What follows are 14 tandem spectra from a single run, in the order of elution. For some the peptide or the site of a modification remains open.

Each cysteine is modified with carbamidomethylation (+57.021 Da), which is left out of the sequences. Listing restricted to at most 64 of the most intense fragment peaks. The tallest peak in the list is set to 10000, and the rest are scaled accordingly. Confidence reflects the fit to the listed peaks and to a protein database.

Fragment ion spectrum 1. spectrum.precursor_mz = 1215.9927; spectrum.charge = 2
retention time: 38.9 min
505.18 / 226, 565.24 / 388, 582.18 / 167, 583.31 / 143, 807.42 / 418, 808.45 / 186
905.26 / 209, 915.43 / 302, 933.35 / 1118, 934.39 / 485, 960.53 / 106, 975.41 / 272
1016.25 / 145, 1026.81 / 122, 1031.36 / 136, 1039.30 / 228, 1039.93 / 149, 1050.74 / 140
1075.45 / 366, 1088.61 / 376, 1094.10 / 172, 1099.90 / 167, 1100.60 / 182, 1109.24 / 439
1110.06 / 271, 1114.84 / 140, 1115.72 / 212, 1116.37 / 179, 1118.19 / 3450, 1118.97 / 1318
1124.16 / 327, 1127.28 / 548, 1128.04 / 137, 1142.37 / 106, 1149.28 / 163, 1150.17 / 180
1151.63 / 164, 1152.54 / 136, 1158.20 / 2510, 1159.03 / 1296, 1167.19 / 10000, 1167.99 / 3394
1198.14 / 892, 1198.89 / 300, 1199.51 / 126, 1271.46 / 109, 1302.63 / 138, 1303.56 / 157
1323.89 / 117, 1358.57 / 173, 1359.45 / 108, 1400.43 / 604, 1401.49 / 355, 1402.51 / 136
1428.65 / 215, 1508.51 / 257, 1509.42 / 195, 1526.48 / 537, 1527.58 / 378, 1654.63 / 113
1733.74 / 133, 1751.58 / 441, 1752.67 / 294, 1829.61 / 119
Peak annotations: 505.18 [y4], 933.35 [y8], 1526.48 [y14], 1751.58 [y16], 1088.61 [y20^2+], 1124.16 [y21^2+], 905.26 [b9], 915.43 [y8-H2O], 1116.37 [y10-H3PO4], 1428.65 [y14-H3PO4], 1508.51 [y14-H2O], 1039.30 [y20-H3PO4^2+], 582.18 [b7-H3PO4], 807.42 [b9-H3PO4], 975.41 [b11-H3PO4], 1400.43 [b15-H3PO4], 1167.19 [precursor-H3PO4^2+], 808.45 [b9-H3PO4 isotope], 934.39 [y8 isotope], 1401.49 [b15-H3PO4 isotope], 1527.58 [y14 isotope], 1752.67 [y16 isotope]
First choice: LAAGAES[Phospho]PQPASGNS[Phospho]PSEDDRSK (90%); or LAAGAES[Phospho]PQPASGNSPS[Phospho]EDDRSK (5%)

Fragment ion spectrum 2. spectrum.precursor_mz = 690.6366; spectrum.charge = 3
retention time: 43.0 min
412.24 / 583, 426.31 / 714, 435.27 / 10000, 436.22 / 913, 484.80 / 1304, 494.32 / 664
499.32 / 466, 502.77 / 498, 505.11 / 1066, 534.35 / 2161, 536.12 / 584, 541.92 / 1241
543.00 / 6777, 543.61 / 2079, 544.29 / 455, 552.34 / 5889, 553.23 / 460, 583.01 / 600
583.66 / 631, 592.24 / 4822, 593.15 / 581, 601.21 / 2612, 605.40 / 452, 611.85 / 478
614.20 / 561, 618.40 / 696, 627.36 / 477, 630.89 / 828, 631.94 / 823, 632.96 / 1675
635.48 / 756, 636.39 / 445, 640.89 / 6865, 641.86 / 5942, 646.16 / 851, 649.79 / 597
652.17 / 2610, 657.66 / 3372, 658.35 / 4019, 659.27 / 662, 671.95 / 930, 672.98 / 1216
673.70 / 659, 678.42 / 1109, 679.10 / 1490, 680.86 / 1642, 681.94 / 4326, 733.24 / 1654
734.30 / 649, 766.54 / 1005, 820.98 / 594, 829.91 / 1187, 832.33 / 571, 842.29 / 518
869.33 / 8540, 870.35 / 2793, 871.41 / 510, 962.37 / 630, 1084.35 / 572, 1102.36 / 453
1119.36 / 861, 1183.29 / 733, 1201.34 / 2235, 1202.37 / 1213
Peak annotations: 412.24 [y4], 499.32 [y5], 614.20 [y6], 869.33 [y9], 435.27 [y9^2+], 484.80 [y10^2+], 1102.36 [b9], 1201.34 [b10], 649.79 [b11^2+], 962.37 [b18^2+], 1084.35 [b9-H2O], 502.77 [b9-H3PO4^2+], 592.24 [b10-H2O^2+], 640.89 [b11-H2O^2+], 601.21 [b10^2+ or b11-H3PO4^2+], 658.35 [precursor-H3PO4^3+], 1202.37 [b10 isotope]
First choice: RSSQPS[Phospho]PT[Phospho]TVPASDSPPAK (40%); or RSS[Phospho]QPS[Phospho]PTTVPASDSPPAK (20%); or RS[Phospho]SQPS[Phospho]PTTVPASDSPPAK (20%); or RS[Phospho]S[Phospho]QPSPTTVPASDSPPAK (5%)

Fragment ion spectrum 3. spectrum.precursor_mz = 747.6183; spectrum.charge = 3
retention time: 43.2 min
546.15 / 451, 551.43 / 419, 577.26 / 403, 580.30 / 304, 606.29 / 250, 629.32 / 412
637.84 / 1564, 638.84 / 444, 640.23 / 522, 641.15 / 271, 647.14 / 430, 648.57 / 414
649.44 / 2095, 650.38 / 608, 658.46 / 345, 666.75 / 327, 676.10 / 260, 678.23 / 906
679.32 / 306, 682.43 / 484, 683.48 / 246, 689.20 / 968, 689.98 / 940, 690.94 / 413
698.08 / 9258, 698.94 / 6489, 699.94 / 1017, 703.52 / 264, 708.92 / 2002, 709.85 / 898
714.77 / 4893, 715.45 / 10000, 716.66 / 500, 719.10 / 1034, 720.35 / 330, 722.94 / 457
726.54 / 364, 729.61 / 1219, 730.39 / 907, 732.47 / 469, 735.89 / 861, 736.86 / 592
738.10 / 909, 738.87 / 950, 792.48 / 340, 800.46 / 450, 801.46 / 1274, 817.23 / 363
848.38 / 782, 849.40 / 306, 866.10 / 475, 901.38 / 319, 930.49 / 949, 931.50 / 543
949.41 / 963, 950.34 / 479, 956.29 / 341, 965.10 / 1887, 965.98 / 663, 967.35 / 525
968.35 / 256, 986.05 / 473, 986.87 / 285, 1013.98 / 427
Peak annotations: 640.23 [y5], 967.35 [y8], 848.38 [b8], 637.84 [b12^2+], 801.46 [b15^2+], 930.49 [b17^2+], 949.41 [y8-H2O], 965.10 [b18-H3PO4^2+], 715.45 [precursor-H3PO4^3+], 641.15 [y5 isotope], 849.40 [b8 isotope], 950.34 [y8-H2O isotope], 968.35 [y8 isotope]
First choice: AAQSPQQHS[Phospho]SGDPTEEES[Phospho]PV (35%); or AAQSPQQHSS[Phospho]GDPTEEES[Phospho]PV (30%); or AAQS[Phospho]PQQHSSGDPTEEES[Phospho]PV (30%)

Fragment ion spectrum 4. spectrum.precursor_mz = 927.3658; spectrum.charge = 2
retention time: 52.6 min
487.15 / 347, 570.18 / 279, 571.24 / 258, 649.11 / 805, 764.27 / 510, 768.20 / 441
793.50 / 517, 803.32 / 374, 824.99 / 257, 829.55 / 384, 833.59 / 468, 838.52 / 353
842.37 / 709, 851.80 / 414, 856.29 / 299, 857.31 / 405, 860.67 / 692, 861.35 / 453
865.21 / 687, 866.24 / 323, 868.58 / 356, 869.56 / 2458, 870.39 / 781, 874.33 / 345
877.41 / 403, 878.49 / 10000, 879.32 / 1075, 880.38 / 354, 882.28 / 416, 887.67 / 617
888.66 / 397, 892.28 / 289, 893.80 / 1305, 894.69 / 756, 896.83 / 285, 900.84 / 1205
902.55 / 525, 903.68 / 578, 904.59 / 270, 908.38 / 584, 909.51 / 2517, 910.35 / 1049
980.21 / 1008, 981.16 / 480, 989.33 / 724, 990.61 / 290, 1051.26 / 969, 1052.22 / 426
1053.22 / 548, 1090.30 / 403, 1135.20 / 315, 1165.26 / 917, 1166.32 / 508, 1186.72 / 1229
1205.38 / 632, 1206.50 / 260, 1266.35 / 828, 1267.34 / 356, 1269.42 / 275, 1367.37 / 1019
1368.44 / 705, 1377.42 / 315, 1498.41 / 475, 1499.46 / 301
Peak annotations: 649.11 [y5], 764.27 [y6], 865.21 [y7], 980.21 [y8], 1051.26 [y9], 1165.26 [y10], 1266.35 [y11], 1367.37 [y12], 1498.41 [y13], 487.15 [b5], 803.32 [b8], 874.33 [b9], 989.33 [b10], 1090.30 [b11], 1205.38 [b12], 1377.42 [b14], 882.28 [y8-H3PO4], 1269.42 [y12-H3PO4], 570.18 [b6-H2O], 856.29 [b9-H2O], 857.31 [b9-NH3], 878.49 [precursor-H3PO4^2+], 866.24 [y7 isotope], 981.16 [y8 isotope], 1052.22 [y9 isotope], 1166.32 [y10 isotope], 1206.50 [b12 isotope], 1267.34 [y11 isotope], 1368.44 [y12 isotope], 1499.46 [y13 isotope]
First choice: GLGQMTTNADTDGDS[Phospho]YK (90%); or GLGQMTTNADTDGDSY[Phospho]K (5%)

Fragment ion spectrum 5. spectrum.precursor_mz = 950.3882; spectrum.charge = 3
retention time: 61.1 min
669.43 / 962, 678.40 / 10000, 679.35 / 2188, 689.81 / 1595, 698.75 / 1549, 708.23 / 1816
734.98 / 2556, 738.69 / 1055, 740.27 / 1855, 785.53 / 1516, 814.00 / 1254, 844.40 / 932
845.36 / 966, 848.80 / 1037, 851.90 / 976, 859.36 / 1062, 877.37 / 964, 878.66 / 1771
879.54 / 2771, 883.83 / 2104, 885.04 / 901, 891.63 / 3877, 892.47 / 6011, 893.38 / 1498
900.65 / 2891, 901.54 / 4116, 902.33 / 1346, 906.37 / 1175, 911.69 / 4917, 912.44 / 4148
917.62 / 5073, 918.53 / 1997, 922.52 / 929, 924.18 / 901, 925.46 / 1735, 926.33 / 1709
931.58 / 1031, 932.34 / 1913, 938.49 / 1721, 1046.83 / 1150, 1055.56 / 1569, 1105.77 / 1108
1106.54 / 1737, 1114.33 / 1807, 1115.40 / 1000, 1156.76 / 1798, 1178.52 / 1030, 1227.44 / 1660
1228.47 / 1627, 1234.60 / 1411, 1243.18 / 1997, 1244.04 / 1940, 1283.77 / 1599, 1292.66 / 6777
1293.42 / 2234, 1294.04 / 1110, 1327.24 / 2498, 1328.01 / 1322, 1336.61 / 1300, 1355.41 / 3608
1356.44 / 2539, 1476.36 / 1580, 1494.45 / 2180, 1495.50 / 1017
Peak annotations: 1114.33 [y10], 1355.41 [y13], 678.40 [y13^2+], 734.98 [y14^2+], 785.53 [y15^2+], 814.00 [y16^2+], 1494.45 [b13], 1178.52 [b22^2+], 1243.18 [b23^2+], 1292.66 [b24^2+], 698.75 [b13-H3PO4^2+], 917.62 [precursor-H3PO4^3+], 1115.40 [y10 isotope], 1356.44 [y13 isotope], 1495.50 [b13 isotope]
First choice: SRTLS[Phospho]QSS[Phospho]ESGTLPSGPPGHTMEVSC (10%); or SRTLSQS[Phospho]S[Phospho]ESGTLPSGPPGHTMEVSC (10%); or SRTLS[Phospho]QS[Phospho]SESGTLPSGPPGHTMEVSC (10%); or SRTLS[Phospho]QSSES[Phospho]GTLPSGPPGHTMEVSC (5%)

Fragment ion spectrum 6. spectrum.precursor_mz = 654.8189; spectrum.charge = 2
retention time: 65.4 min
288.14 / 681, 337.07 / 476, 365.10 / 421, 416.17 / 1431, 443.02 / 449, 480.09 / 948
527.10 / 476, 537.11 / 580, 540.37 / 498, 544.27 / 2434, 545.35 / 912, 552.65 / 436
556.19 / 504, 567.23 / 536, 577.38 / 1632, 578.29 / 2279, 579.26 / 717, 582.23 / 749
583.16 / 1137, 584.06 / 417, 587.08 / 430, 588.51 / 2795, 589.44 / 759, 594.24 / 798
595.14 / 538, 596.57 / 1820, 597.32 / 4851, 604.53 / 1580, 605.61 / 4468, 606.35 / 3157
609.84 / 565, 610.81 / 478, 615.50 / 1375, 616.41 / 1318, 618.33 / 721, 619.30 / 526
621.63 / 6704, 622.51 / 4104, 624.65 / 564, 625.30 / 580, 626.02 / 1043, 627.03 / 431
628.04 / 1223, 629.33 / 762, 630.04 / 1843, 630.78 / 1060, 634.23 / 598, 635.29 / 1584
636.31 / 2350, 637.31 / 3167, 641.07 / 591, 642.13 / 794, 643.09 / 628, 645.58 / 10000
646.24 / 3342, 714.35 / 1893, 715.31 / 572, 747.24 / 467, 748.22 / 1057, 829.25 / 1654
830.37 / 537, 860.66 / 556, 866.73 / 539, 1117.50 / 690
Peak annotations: 288.14 [y2], 416.17 [y3], 544.27 [y4], 714.35 [y6], 829.25 [y7], 480.09 [b4], 634.23 [b6-H2O], 635.29 [b6-NH3], 747.24 [b7-H2O], 748.22 [b7-NH3], 1117.50 [b10-NH3], 567.23 [a5], 605.61 [precursor-H3PO4^2+], 645.58 [precursor-H2O^2+], 545.35 [y4 isotope], 715.31 [y6 isotope], 830.37 [y7 isotope]
First choice: QAS[Phospho]LDGLQQLR (80%)

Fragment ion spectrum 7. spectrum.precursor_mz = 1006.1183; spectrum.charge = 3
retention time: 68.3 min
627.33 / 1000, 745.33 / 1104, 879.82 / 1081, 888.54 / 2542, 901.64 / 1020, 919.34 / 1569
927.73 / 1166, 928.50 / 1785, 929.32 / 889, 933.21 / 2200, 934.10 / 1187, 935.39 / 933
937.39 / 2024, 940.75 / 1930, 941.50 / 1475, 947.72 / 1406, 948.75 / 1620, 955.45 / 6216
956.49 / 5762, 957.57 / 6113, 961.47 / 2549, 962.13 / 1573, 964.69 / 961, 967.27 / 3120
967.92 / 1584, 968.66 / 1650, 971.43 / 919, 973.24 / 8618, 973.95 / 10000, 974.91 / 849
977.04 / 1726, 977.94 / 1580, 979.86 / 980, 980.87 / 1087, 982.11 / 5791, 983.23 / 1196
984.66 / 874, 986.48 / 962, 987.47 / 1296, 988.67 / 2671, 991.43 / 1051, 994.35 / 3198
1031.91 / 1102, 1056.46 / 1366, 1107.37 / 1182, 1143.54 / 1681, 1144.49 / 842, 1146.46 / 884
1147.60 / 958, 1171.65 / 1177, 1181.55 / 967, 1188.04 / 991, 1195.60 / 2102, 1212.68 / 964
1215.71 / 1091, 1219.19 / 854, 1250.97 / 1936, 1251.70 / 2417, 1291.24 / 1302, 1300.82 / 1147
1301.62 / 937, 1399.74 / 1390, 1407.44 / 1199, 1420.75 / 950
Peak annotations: 745.33 [y6], 955.45 [y8], 1056.46 [y9], 1143.54 [y10], 1195.60 [y21^2+], 1399.74 [y25^2+], 957.57 [y26^3+], 627.33 [b6], 980.87 [b18^2+], 888.54 [b17-H3PO4^2+], 1251.70 [b24-H3PO4^2+ or y23-H3PO4^2+], 1300.82 [y23^2+ or b24^2+], 973.95 [precursor-H3PO4^3+], 1144.49 [y10 isotope]
First choice: M[Oxidation]APTPIPTRS[Phospho]PSDSS[Phospho]TASTPIAEQIER (15%); or M[Oxidation]APTPIPTRS[Phospho]PSDS[Phospho]STASTPIAEQIER (10%); or M[Oxidation]APTPIPTRS[Phospho]PS[Phospho]DSSTASTPIAEQIER (10%); or M[Oxidation]APTPIPTRSPSDS[Phospho]S[Phospho]TASTPIAEQIER (10%)

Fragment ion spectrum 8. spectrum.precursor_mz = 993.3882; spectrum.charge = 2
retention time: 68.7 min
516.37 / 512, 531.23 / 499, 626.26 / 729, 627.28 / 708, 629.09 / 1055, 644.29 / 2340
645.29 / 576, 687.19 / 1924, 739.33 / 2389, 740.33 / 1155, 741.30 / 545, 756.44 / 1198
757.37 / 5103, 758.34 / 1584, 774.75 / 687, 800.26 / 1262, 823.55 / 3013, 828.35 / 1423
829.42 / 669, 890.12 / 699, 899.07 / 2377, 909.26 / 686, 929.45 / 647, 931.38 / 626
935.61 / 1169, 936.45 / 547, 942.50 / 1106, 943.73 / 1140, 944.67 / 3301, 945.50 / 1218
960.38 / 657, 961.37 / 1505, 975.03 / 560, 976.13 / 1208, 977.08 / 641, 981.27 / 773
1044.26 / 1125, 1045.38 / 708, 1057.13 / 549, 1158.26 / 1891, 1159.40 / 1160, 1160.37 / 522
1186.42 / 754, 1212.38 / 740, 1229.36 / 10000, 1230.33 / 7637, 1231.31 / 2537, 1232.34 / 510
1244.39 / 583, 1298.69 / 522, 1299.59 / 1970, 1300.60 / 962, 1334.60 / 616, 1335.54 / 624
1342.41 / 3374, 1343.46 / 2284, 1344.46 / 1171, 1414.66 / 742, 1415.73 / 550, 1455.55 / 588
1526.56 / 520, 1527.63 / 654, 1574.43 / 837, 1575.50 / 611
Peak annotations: no ion series assigned
First choice: none found

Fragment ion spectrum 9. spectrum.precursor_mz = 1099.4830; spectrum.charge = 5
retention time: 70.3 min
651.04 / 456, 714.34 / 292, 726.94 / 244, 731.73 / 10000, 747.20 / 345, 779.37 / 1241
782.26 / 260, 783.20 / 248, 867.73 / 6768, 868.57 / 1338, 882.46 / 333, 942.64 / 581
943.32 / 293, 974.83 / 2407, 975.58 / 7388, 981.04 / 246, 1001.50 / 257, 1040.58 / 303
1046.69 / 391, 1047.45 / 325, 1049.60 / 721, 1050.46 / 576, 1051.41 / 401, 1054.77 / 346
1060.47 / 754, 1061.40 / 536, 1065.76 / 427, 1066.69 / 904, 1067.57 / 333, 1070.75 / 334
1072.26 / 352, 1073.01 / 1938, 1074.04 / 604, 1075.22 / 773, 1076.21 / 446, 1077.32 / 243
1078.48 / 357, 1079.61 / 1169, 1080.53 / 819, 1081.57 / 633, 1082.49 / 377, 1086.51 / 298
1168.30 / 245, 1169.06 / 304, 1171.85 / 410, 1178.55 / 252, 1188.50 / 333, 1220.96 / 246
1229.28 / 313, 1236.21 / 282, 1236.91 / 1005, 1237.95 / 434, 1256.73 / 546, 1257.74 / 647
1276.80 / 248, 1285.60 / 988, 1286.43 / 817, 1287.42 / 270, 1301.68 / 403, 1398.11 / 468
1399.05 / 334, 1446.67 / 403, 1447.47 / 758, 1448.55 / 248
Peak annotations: no ion series assigned
First choice: unknown

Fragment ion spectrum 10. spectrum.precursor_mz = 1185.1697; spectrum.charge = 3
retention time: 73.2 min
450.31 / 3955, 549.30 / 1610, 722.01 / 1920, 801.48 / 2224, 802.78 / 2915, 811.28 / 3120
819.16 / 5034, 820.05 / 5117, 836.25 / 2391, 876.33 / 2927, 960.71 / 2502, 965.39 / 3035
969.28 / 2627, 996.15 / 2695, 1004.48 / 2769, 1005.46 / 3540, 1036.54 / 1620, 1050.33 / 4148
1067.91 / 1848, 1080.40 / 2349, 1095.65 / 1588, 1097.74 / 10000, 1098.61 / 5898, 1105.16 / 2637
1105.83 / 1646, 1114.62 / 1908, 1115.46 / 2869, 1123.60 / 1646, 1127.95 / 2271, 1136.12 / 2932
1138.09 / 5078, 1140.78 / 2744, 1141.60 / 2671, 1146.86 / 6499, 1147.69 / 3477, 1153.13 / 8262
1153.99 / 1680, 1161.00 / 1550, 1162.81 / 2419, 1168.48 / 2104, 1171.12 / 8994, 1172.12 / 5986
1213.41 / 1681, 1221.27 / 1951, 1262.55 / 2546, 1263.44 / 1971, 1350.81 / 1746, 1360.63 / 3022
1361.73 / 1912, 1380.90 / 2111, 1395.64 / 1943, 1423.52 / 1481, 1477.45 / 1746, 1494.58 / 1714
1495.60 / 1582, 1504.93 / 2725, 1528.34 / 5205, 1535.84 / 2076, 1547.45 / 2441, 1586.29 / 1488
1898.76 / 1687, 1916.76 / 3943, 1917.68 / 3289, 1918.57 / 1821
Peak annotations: 450.31 [y4], 549.30 [y5], 836.25 [y8], 965.39 [y9], 1036.54 [y10], 1123.60 [y11], 1395.64 [y14], 876.33 [y17^2+], 969.28 [y19^2+], 1004.48 [y20^2+], 1097.74 [y22^2+], 1171.12 [y23^2+], 1114.62 [b10], 1213.41 [b11], 1360.63 [b12], 1916.76 [b18], 1080.40 [b20^2+], 1115.46 [b11-H3PO4], 1262.55 [b12-H3PO4], 1898.76 [b18-H2O], 1127.95 [b21-H2O^2+], 1350.81 [b26-H2O^2+], 1263.44 [b12-H3PO4 isotope], 1361.73 [b12 isotope], 1917.68 [b18 isotope]
First choice: LSQTAS[Phospho]EDSDVFGEADAIQNNGTSAEDTAVTDSK (30%); or LS[Phospho]QTASEDSDVFGEADAIQNNGTSAEDTAVTDSK (25%); or LSQTASEDS[Phospho]DVFGEADAIQNNGTSAEDTAVTDSK (20%); or LSQT[Phospho]ASEDSDVFGEADAIQNNGTSAEDTAVTDSK (15%)

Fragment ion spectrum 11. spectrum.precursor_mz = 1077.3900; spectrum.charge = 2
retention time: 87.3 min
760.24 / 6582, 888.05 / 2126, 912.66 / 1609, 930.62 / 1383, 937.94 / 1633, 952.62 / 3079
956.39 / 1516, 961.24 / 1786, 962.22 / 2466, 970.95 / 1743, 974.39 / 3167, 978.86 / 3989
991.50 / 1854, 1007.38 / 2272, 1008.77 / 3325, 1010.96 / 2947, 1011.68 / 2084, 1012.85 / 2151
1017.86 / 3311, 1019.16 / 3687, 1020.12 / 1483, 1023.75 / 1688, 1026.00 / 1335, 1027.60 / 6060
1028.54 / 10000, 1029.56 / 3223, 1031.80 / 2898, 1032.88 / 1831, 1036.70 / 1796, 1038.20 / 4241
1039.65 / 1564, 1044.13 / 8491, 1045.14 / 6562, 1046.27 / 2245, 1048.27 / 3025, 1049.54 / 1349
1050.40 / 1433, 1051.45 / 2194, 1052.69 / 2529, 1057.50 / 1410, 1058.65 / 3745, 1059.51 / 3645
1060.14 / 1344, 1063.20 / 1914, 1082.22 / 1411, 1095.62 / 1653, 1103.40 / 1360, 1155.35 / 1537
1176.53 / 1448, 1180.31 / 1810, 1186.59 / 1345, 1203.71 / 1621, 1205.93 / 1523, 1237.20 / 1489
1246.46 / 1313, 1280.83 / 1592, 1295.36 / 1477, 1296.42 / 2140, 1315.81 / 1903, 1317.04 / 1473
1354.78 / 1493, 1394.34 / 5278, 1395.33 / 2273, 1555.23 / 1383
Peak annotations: no ion series assigned
First choice: not identified

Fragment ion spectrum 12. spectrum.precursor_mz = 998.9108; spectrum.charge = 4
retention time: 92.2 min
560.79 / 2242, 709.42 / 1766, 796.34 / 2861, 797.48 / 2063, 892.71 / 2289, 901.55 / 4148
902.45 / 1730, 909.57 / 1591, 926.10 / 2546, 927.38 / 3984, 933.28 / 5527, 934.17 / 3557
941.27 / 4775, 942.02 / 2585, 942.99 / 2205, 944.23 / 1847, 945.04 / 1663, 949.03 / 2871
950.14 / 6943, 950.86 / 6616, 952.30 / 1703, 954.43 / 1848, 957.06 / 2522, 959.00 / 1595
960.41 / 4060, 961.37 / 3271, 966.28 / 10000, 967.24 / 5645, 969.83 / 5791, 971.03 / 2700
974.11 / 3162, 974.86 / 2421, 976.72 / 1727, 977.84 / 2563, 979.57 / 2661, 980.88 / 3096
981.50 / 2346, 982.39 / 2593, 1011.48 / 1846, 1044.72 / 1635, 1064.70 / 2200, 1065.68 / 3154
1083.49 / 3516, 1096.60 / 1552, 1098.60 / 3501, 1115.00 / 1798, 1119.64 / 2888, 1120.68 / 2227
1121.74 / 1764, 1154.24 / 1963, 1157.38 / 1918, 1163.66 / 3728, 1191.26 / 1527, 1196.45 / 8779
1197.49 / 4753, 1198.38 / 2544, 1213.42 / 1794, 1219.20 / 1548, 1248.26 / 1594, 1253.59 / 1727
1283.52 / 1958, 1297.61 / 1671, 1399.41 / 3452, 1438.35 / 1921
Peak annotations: 709.42 [y7], 796.34 [y8], 909.57 [y9], 1119.64 [y11], 926.10 [y17^2+], 1399.41 [y25^2+], 952.30 [b9], 1083.49 [b10], 1196.45 [b11], 1098.60 [b11-H3PO4], 974.11 [precursor-H3PO4^4+], 1120.68 [y11 isotope], 1197.49 [b11 isotope]
First choice: LPQSGS[Phospho]QSSMIPS[Phospho]PPEDDEEEDNDEPLLSGFGDVSK (30%); or LPQS[Phospho]GSQSSMIPS[Phospho]PPEDDEEEDNDEPLLSGFGDVSK (25%); or LPQSGSQS[Phospho]SMIPS[Phospho]PPEDDEEEDNDEPLLSGFGDVSK (20%); or LPQSGSQSS[Phospho]MIPS[Phospho]PPEDDEEEDNDEPLLSGFGDVSK (10%)

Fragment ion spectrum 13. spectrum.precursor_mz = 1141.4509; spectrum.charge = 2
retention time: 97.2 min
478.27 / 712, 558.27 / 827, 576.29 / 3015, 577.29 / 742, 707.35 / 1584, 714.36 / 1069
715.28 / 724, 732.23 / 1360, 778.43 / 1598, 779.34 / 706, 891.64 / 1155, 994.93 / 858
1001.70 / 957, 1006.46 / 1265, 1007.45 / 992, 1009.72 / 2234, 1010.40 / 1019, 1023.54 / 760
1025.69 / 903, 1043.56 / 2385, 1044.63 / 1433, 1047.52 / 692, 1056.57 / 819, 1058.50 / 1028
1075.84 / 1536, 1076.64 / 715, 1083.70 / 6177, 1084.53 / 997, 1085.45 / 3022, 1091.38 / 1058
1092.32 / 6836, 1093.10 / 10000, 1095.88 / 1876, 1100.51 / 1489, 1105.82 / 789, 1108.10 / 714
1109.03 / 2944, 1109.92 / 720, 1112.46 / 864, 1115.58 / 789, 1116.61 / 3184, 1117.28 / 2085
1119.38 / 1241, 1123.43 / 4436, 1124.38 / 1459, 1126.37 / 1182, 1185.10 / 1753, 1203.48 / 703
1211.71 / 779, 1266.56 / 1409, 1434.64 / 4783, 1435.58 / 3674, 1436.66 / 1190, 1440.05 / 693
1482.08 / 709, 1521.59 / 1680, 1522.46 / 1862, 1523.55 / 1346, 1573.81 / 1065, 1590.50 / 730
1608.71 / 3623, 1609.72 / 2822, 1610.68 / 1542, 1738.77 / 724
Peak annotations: 576.29 [y5], 707.35 [y6], 778.43 [y7], 891.64 [y8], 1006.46 [y9], 1266.56 [y11], 1434.64 [y13], 1521.59 [y14], 1608.71 [y15], 1009.72 [y18^2+], 558.27 [y5-H2O], 1119.38 [a10], 1092.32 [precursor-H3PO4^2+], 577.29 [y5 isotope], 779.34 [y7 isotope], 1007.45 [y9 isotope], 1435.58 [y13 isotope], 1522.46 [y14 isotope], 1609.72 [y15 isotope]
First choice: S[Phospho]PES[Phospho]LSSPAMEDLAMEWGGK (70%); or S[Phospho]PESLS[Phospho]SPAMEDLAMEWGGK (10%); or S[Phospho]PESLSS[Phospho]PAMEDLAMEWGGK (5%)

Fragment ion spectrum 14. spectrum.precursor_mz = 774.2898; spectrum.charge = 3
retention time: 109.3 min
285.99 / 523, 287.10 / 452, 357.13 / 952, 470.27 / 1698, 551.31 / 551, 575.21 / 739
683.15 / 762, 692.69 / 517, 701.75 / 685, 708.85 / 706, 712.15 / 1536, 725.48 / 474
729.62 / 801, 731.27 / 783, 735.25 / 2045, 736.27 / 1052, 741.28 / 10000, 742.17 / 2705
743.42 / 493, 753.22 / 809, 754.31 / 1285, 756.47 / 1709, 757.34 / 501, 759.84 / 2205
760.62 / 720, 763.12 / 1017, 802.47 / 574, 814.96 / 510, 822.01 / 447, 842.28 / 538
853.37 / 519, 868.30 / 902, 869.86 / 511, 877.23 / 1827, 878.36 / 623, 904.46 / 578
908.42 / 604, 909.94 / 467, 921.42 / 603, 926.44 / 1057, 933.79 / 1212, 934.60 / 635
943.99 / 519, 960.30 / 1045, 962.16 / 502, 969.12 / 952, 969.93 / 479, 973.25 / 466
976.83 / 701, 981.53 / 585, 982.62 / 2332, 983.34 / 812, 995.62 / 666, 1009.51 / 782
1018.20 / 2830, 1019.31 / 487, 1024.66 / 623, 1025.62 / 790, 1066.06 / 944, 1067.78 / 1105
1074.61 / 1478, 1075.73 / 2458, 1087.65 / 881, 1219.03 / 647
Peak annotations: no ion series assigned
First choice: no confident match

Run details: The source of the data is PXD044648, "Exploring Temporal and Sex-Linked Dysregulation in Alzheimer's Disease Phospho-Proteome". Organism(s): Mus musculus. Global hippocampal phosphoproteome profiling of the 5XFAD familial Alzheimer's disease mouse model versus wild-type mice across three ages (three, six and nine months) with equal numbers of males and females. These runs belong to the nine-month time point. Experimental condition: material: hippocampus; time: 9 months of age; extract: TiO2-enriched phosphopeptides. Peptides were produced with trypsin as the protease. Measured on LTQ Orbitrap Elite (CID). Low-resolution MS/MS; allow 0.5 m/z on fragment masses.